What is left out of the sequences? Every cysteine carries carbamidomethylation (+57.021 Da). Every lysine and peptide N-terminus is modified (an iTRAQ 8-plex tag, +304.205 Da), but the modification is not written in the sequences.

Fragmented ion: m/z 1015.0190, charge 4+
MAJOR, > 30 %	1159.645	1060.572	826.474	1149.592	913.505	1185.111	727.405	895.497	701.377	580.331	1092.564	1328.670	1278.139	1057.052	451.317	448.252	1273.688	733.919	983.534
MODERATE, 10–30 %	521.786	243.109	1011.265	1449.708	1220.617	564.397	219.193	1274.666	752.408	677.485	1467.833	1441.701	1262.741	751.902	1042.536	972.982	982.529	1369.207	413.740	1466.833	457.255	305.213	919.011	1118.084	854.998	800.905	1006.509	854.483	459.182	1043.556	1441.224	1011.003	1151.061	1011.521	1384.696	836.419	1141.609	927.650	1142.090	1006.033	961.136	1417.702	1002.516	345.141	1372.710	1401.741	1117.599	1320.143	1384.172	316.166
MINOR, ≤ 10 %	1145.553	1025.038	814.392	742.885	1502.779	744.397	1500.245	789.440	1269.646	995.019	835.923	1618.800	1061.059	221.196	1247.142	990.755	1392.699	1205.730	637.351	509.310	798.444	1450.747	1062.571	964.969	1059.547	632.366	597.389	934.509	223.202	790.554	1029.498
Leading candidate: GFAFVSFVNQTDAANAM(ox)EELQGFGYDHLILK
P(correct): 0.99
Modifications: oxidation on M17
Precursor error: -2.1 ppm
Explained intensity: 61%
Backbone bonds with an ion: 24 of 30
Protein match: RRM domain-containing protein (PTTT1_LOCUS16430, A0A8J9S4H4)
Location: 48-78
Species: Phaeodactylum tricornutum
Observed mass: 4056.047 Da
Matched peaks: 243.11: internal NQ, 305.21: whole tag, 345.14: internal QTD, 451.32: y1, 459.18: internal NQTD, 509.31: b2, 564.40: y2, 580.33: b3, 677.49: y3, 727.41: b4, 733.92: y10²⁺, 789.44: y11-NH3²⁺, 826.47: b5, 854.48: y12²⁺, 895.50: b6-H2O, 913.51: b6, 919.01: y13²⁺, 983.53: y14²⁺, 1057.05: y15²⁺, 1060.57: b7, 1092.56: y16²⁺, 1149.59: y17²⁺, 1159.65: b8, 1185.11: y18²⁺, 1205.73: y7, 1220.62: y19²⁺, 1262.74: y8, 1269.65: y20-NH3²⁺, 1273.69: b9, 1278.14: y20²⁺, 1320.14: y21-NH3²⁺, 1328.67: y21²⁺, 1384.17: y22-NH3²⁺, 1384.70: b10-NH3, 1392.70: y22²⁺, 1401.74: b10, 1441.22: y23-NH3²⁺, 1449.71: y23²⁺, 1466.83: y10, 1467.83: y10 iso1, 1502.78: b11

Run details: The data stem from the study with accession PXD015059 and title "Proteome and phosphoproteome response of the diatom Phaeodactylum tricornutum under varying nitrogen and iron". Sample source (organism): Phaeodactylum tricornutum. Sample conditions: material: cells. Proteolysis was carried out with trypsin. The experiment used LTQ Orbitrap Velos as its mass spectrometer.